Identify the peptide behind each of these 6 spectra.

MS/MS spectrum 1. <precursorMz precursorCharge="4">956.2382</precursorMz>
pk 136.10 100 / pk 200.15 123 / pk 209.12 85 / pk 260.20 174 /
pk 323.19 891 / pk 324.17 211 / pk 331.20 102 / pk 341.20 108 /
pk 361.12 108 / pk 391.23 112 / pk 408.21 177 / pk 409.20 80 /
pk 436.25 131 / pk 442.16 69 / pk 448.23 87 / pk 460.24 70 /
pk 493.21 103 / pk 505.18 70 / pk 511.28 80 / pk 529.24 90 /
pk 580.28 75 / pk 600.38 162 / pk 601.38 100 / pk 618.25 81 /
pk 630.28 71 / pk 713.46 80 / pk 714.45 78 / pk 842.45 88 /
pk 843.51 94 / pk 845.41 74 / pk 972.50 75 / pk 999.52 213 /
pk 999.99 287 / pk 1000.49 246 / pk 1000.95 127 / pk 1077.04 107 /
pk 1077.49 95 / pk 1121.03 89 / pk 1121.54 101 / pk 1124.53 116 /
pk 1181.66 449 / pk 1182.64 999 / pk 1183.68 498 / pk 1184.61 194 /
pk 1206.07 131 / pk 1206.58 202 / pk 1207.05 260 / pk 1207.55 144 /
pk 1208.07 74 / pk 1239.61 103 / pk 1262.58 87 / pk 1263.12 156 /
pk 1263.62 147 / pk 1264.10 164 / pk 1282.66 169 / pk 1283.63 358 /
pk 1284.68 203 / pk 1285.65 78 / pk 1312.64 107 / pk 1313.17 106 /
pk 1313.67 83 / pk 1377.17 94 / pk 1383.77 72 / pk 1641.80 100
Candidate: EPNLGSC(cam)EALQVIGNNKPFENRPPYYALNYIIK [high, 90%]
PTMs: carbamidomethylation on C7
Molecular formula: C173H265N45O51S
Precursor error: -0.3 ppm
Ion assignments:
pk 136.10 100 [immonium Y] / pk 200.15 123 [?] / pk 209.12 85 [b2-H2O] / pk 260.20 174 [y2] /
pk 323.19 891 [b3-H2O] / pk 324.17 211 [?] / pk 331.20 102 [?] / pk 341.20 108 [b3] /
pk 361.12 108 [?] / pk 391.23 112 [?] / pk 408.21 177 [?] / pk 409.20 80 [?] /
pk 436.25 131 [b4-H2O] / pk 442.16 69 [?] / pk 448.23 87 [?] / pk 460.24 70 [?] /
pk 493.21 103 [b5-H2O] / pk 505.18 70 [?] / pk 511.28 80 [b5] / pk 529.24 90 [?] /
pk 580.28 75 [b6-H2O] / pk 600.38 162 [b11 2+] / pk 601.38 100 [?] / pk 618.25 81 [?] /
pk 630.28 71 [?] / pk 713.46 80 [?] / pk 714.45 78 [?] / pk 842.45 88 [y21 3+] /
pk 843.51 94 [?] / pk 845.41 74 [?] / pk 972.50 75 [?] / pk 999.52 213 [?] /
pk 999.99 287 [y16 2+] / pk 1000.49 246 [?] / pk 1000.95 127 [?] / pk 1077.04 107 [?] /
pk 1077.49 95 [?] / pk 1121.03 89 [y18 2+] / pk 1121.54 101 [?] / pk 1124.53 116 [?] /
pk 1181.66 449 [b11-H2O] / pk 1182.64 999 [b11-NH3 or b31-H2O 3+] / pk 1183.68 498 [?] / pk 1184.61 194 [?] /
pk 1206.07 131 [?] / pk 1206.58 202 [y20 2+] / pk 1207.05 260 [?] / pk 1207.55 144 [?] /
pk 1208.07 74 [?] / pk 1239.61 103 [y10-H2O] / pk 1262.58 87 [?] / pk 1263.12 156 [y21 2+] /
pk 1263.62 147 [?] / pk 1264.10 164 [?] / pk 1282.66 169 [?] / pk 1283.63 358 [?] /
pk 1284.68 203 [?] / pk 1285.65 78 [?] / pk 1312.64 107 [y22 2+] / pk 1313.17 106 [?] /
pk 1313.67 83 [?] / pk 1377.17 94 [?] / pk 1383.77 72 [a13] / pk 1641.80 100 [?]

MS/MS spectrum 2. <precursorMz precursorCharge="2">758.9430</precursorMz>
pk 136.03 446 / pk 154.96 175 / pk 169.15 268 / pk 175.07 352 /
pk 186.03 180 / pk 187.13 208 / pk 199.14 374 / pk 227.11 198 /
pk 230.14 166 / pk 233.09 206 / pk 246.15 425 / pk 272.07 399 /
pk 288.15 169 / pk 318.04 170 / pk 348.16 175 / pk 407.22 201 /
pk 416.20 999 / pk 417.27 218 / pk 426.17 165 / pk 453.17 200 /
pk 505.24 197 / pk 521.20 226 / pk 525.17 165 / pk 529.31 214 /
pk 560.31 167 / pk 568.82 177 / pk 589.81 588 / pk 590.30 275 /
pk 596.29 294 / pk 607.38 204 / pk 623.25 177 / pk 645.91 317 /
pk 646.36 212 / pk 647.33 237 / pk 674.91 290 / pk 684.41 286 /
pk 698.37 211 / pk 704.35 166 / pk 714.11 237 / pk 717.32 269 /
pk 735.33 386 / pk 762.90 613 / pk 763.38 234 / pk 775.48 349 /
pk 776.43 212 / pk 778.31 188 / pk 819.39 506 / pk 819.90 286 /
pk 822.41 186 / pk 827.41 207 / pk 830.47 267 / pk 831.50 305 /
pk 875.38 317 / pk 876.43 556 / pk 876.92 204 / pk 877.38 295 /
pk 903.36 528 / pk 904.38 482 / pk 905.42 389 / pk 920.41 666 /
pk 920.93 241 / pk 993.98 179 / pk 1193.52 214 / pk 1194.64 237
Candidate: LIPGPYTFVLPATK [very high, 99%]
PTMs: none
Molecular formula: C75H117N15O18
Precursor error: +0.9 ppm
Ion assignments:
pk 136.03 446 [immonium Y] / pk 154.96 175 [?] / pk 169.15 268 [?] / pk 175.07 352 [?] /
pk 186.03 180 [?] / pk 187.13 208 [?] / pk 199.14 374 [a2] / pk 227.11 198 [b2] /
pk 230.14 166 [y2-H2O] / pk 233.09 206 [?] / pk 246.15 425 [?] / pk 272.07 399 [?] /
pk 288.15 169 [?] / pk 318.04 170 [?] / pk 348.16 175 [?] / pk 407.22 201 [?] /
pk 416.20 999 [y4] / pk 417.27 218 [y4 isotope] / pk 426.17 165 [?] / pk 453.17 200 [?] /
pk 505.24 197 [?] / pk 521.20 226 [?] / pk 525.17 165 [?] / pk 529.31 214 [y5] /
pk 560.31 167 [?] / pk 568.82 177 [y10 2+] / pk 589.81 588 [?] / pk 590.30 275 [?] /
pk 596.29 294 [?] / pk 607.38 204 [?] / pk 623.25 177 [b6-H2O] / pk 645.91 317 [y12 2+] /
pk 646.36 212 [?] / pk 647.33 237 [?] / pk 674.91 290 [?] / pk 684.41 286 [?] /
pk 698.37 211 [?] / pk 704.35 166 [?] / pk 714.11 237 [?] / pk 717.32 269 [?] /
pk 735.33 386 [?] / pk 762.90 613 [?] / pk 763.38 234 [?] / pk 775.48 349 [y7] /
pk 776.43 212 [y7 isotope] / pk 778.31 188 [?] / pk 819.39 506 [?] / pk 819.90 286 [?] /
pk 822.41 186 [?] / pk 827.41 207 [?] / pk 830.47 267 [?] / pk 831.50 305 [?] /
pk 875.38 317 [?] / pk 876.43 556 [y8] / pk 876.92 204 [?] / pk 877.38 295 [?] /
pk 903.36 528 [?] / pk 904.38 482 [?] / pk 905.42 389 [?] / pk 920.41 666 [?] /
pk 920.93 241 [?] / pk 993.98 179 [?] / pk 1193.52 214 [y11] / pk 1194.64 237 [?]

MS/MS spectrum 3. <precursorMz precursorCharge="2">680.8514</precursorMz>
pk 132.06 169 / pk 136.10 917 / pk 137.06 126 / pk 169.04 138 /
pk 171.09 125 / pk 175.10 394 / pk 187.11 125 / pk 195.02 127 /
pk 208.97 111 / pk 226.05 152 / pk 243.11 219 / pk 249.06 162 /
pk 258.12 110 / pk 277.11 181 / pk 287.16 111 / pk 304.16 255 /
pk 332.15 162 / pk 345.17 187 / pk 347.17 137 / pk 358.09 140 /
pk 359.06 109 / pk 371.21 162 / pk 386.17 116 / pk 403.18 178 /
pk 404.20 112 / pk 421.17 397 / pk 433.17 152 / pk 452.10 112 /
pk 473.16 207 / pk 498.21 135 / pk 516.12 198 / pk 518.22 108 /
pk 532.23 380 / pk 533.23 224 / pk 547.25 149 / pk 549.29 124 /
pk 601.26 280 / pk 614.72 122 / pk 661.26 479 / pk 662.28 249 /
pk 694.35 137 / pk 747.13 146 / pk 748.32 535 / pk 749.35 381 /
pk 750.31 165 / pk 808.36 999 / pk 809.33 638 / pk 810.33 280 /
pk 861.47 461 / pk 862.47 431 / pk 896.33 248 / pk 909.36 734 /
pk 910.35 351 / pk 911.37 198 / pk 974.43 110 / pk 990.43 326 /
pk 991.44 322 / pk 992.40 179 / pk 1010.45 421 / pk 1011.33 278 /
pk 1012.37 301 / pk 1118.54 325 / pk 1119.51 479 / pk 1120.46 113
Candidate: NQQEIFQQGLR [very high, 99%]
PTMs: none
Molecular formula: C58H93N19O19
Precursor error: -0.9 ppm
Ion assignments:
pk 132.06 169 [?] / pk 136.10 917 [?] / pk 137.06 126 [?] / pk 169.04 138 [?] /
pk 171.09 125 [?] / pk 175.10 394 [y1] / pk 187.11 125 [?] / pk 195.02 127 [?] /
pk 208.97 111 [?] / pk 226.05 152 [b2-NH3] / pk 243.11 219 [b2] / pk 249.06 162 [?] /
pk 258.12 110 [?] / pk 277.11 181 [?] / pk 287.16 111 [?] / pk 304.16 255 [?] /
pk 332.15 162 [?] / pk 345.17 187 [y3] / pk 347.17 137 [?] / pk 358.09 140 [?] /
pk 359.06 109 [?] / pk 371.21 162 [b3] / pk 386.17 116 [?] / pk 403.18 178 [?] /
pk 404.20 112 [?] / pk 421.17 397 [?] / pk 433.17 152 [?] / pk 452.10 112 [?] /
pk 473.16 207 [y4] / pk 498.21 135 [?] / pk 516.12 198 [?] / pk 518.22 108 [?] /
pk 532.23 380 [?] / pk 533.23 224 [?] / pk 547.25 149 [?] / pk 549.29 124 [?] /
pk 601.26 280 [y5] / pk 614.72 122 [?] / pk 661.26 479 [?] / pk 662.28 249 [?] /
pk 694.35 137 [?] / pk 747.13 146 [?] / pk 748.32 535 [y6] / pk 749.35 381 [?] /
pk 750.31 165 [?] / pk 808.36 999 [?] / pk 809.33 638 [?] / pk 810.33 280 [?] /
pk 861.47 461 [y7] / pk 862.47 431 [?] / pk 896.33 248 [?] / pk 909.36 734 [?] /
pk 910.35 351 [?] / pk 911.37 198 [?] / pk 974.43 110 [?] / pk 990.43 326 [y8] /
pk 991.44 322 [?] / pk 992.40 179 [?] / pk 1010.45 421 [?] / pk 1011.33 278 [?] /
pk 1012.37 301 [?] / pk 1118.54 325 [y9] / pk 1119.51 479 [?] / pk 1120.46 113 [?]

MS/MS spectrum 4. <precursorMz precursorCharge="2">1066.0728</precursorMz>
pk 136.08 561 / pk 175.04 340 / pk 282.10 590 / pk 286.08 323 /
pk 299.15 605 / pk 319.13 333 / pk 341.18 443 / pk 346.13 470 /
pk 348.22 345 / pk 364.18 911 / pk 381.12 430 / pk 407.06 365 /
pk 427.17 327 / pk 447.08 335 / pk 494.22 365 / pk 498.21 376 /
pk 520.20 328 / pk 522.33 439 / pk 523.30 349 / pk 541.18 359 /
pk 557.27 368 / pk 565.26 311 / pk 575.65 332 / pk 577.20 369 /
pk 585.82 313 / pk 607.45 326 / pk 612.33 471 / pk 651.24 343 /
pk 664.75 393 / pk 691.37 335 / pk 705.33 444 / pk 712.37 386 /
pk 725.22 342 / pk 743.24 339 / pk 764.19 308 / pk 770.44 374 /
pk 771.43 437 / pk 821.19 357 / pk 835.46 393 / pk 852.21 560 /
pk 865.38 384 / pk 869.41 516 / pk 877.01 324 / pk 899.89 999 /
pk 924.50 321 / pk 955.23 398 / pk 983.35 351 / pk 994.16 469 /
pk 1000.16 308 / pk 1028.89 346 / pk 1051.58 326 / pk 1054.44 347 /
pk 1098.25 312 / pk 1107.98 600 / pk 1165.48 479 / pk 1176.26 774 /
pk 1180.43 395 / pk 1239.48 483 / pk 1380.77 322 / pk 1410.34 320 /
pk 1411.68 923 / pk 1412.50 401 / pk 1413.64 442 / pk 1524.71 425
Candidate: LIHQDLPFISVYTFGQPR [high, 90%]
PTMs: none
Molecular formula: C101H151N25O26
Precursor error: +2.3 ppm
Ion assignments:
pk 136.08 561 [immonium Y] / pk 175.04 340 [y1] / pk 282.10 590 [?] / pk 286.08 323 [?] /
pk 299.15 605 [?] / pk 319.13 333 [?] / pk 341.18 443 [?] / pk 346.13 470 [b3-H2O] /
pk 348.22 345 [?] / pk 364.18 911 [b3] / pk 381.12 430 [?] / pk 407.06 365 [?] /
pk 427.17 327 [?] / pk 447.08 335 [?] / pk 494.22 365 [?] / pk 498.21 376 [?] /
pk 520.20 328 [?] / pk 522.33 439 [?] / pk 523.30 349 [?] / pk 541.18 359 [?] /
pk 557.27 368 [?] / pk 565.26 311 [?] / pk 575.65 332 [?] / pk 577.20 369 [?] /
pk 585.82 313 [?] / pk 607.45 326 [b5] / pk 612.33 471 [?] / pk 651.24 343 [?] /
pk 664.75 393 [?] / pk 691.37 335 [?] / pk 705.33 444 [y6] / pk 712.37 386 [?] /
pk 725.22 342 [?] / pk 743.24 339 [?] / pk 764.19 308 [?] / pk 770.44 374 [?] /
pk 771.43 437 [?] / pk 821.19 357 [?] / pk 835.46 393 [?] / pk 852.21 560 [?] /
pk 865.38 384 [?] / pk 869.41 516 [?] / pk 877.01 324 [?] / pk 899.89 999 [?] /
pk 924.50 321 [?] / pk 955.23 398 [?] / pk 983.35 351 [?] / pk 994.16 469 [?] /
pk 1000.16 308 [?] / pk 1028.89 346 [?] / pk 1051.58 326 [?] / pk 1054.44 347 [y9] /
pk 1098.25 312 [?] / pk 1107.98 600 [?] / pk 1165.48 479 [?] / pk 1176.26 774 [?] /
pk 1180.43 395 [?] / pk 1239.48 483 [?] / pk 1380.77 322 [?] / pk 1410.34 320 [?] /
pk 1411.68 923 [y12] / pk 1412.50 401 [y12 isotope] / pk 1413.64 442 [?] / pk 1524.71 425 [y13]

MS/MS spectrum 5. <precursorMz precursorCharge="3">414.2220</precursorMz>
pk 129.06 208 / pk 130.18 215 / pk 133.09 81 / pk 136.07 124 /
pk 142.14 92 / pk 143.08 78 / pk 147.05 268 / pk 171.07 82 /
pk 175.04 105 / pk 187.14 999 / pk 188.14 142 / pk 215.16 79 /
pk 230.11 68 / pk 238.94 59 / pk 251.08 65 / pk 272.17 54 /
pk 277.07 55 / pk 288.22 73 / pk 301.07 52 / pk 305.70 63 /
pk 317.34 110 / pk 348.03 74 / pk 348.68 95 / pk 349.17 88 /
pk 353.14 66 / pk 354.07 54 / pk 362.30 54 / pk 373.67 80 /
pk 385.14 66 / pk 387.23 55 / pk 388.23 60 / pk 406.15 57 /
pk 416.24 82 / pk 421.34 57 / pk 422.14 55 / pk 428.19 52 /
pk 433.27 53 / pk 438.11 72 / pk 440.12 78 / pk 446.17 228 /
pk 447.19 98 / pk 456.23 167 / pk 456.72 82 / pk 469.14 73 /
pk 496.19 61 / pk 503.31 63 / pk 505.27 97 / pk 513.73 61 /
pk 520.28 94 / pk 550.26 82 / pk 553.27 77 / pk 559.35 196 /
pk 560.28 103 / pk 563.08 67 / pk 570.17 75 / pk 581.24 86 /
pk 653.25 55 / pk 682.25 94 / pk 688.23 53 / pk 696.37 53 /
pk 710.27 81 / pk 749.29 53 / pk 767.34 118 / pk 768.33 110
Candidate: TIDGGTHLEGLK [very high, 99%]
PTMs: none
Molecular formula: C53H89N15O19
Precursor error: -1.4 ppm
Ion assignments:
pk 129.06 208 [y1-H2O] / pk 130.18 215 [?] / pk 133.09 81 [?] / pk 136.07 124 [?] /
pk 142.14 92 [?] / pk 143.08 78 [?] / pk 147.05 268 [y1] / pk 171.07 82 [?] /
pk 175.04 105 [?] / pk 187.14 999 [a2] / pk 188.14 142 [?] / pk 215.16 79 [b2] /
pk 230.11 68 [?] / pk 238.94 59 [?] / pk 251.08 65 [?] / pk 272.17 54 [?] /
pk 277.07 55 [?] / pk 288.22 73 [?] / pk 301.07 52 [?] / pk 305.70 63 [?] /
pk 317.34 110 [?] / pk 348.03 74 [?] / pk 348.68 95 [y6 2+] / pk 349.17 88 [?] /
pk 353.14 66 [?] / pk 354.07 54 [?] / pk 362.30 54 [?] / pk 373.67 80 [?] /
pk 385.14 66 [?] / pk 387.23 55 [b4] / pk 388.23 60 [?] / pk 406.15 57 [?] /
pk 416.24 82 [?] / pk 421.34 57 [?] / pk 422.14 55 [?] / pk 428.19 52 [?] /
pk 433.27 53 [?] / pk 438.11 72 [?] / pk 440.12 78 [?] / pk 446.17 228 [y4] /
pk 447.19 98 [?] / pk 456.23 167 [y9 2+] / pk 456.72 82 [?] / pk 469.14 73 [?] /
pk 496.19 61 [?] / pk 503.31 63 [?] / pk 505.27 97 [?] / pk 513.73 61 [y10 2+] /
pk 520.28 94 [?] / pk 550.26 82 [?] / pk 553.27 77 [?] / pk 559.35 196 [y5] /
pk 560.28 103 [?] / pk 563.08 67 [?] / pk 570.17 75 [?] / pk 581.24 86 [?] /
pk 653.25 55 [?] / pk 682.25 94 [b7] / pk 688.23 53 [?] / pk 696.37 53 [y6] /
pk 710.27 81 [?] / pk 749.29 53 [?] / pk 767.34 118 [?] / pk 768.33 110 [?]

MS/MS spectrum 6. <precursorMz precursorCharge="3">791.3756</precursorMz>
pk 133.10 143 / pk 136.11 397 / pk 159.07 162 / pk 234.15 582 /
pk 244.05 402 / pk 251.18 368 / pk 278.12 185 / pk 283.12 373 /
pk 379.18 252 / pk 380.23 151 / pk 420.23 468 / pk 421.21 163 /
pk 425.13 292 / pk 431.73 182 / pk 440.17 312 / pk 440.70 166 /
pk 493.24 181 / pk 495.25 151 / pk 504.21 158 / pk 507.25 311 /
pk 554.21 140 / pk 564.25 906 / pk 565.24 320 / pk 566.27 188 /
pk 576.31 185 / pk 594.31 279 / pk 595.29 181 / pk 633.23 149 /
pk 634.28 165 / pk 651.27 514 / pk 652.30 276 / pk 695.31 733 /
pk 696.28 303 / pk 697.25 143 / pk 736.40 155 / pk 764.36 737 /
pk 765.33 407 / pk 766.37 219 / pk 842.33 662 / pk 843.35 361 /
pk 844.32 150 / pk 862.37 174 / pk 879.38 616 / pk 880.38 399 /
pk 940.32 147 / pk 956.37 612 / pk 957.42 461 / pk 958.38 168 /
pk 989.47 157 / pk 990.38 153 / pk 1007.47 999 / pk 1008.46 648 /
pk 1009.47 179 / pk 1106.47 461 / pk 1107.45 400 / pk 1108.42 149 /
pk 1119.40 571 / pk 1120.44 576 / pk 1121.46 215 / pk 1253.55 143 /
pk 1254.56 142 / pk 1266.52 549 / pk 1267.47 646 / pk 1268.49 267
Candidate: LHQNTGLDQVFYNFMGSWSK [very high, 99%]
PTMs: none
Molecular formula: C108H154N28O31S
Precursor error: -0.2 ppm
Ion assignments:
pk 133.10 143 [?] / pk 136.11 397 [immonium Y] / pk 159.07 162 [immonium W] / pk 234.15 582 [y2] /
pk 244.05 402 [?] / pk 251.18 368 [b2] / pk 278.12 185 [?] / pk 283.12 373 [?] /
pk 379.18 252 [b3] / pk 380.23 151 [?] / pk 420.23 468 [y3] / pk 421.21 163 [y3 isotope] /
pk 425.13 292 [?] / pk 431.73 182 [?] / pk 440.17 312 [b8 2+] / pk 440.70 166 [?] /
pk 493.24 181 [b4] / pk 495.25 151 [?] / pk 504.21 158 [b9 2+] / pk 507.25 311 [y4] /
pk 554.21 140 [b10 2+] / pk 564.25 906 [y5] / pk 565.24 320 [y5 isotope] / pk 566.27 188 [?] /
pk 576.31 185 [b5-H2O] / pk 594.31 279 [b5] / pk 595.29 181 [?] / pk 633.23 149 [b6-H2O] /
pk 634.28 165 [b6-NH3 or y10 2+] / pk 651.27 514 [b6] / pk 652.30 276 [b6 isotope] / pk 695.31 733 [y6] /
pk 696.28 303 [y6 isotope] / pk 697.25 143 [?] / pk 736.40 155 [a7] / pk 764.36 737 [b7] /
pk 765.33 407 [b7 isotope] / pk 766.37 219 [?] / pk 842.33 662 [y7] / pk 843.35 361 [y7 isotope] /
pk 844.32 150 [?] / pk 862.37 174 [b8-NH3] / pk 879.38 616 [b8] / pk 880.38 399 [b8 isotope] /
pk 940.32 147 [y16 2+] / pk 956.37 612 [y8] / pk 957.42 461 [y8 isotope] / pk 958.38 168 [?] /
pk 989.47 157 [b9-H2O] / pk 990.38 153 [?] / pk 1007.47 999 [b9] / pk 1008.46 648 [b9 isotope] /
pk 1009.47 179 [?] / pk 1106.47 461 [b10] / pk 1107.45 400 [b10 isotope] / pk 1108.42 149 [?] /
pk 1119.40 571 [y9] / pk 1120.44 576 [?] / pk 1121.46 215 [?] / pk 1253.55 143 [b11] /
pk 1254.56 142 [b11 isotope] / pk 1266.52 549 [y10] / pk 1267.47 646 [?] / pk 1268.49 267 [?]

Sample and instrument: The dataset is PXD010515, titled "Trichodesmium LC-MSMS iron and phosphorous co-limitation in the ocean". Sample source (organism): Trichodesmium erythraeum IMS101. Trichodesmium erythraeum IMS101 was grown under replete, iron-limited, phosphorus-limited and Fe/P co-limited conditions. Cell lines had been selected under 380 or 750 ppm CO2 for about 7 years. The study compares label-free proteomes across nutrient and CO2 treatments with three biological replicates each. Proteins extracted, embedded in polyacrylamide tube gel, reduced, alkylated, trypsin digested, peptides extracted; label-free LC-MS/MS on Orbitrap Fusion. Conditions of this sample: strain: IMS101. Protease used: trypsin. Mass spectrometer used: Orbitrap Fusion. The fragment scans are low resolution (about ±0.5 m/z).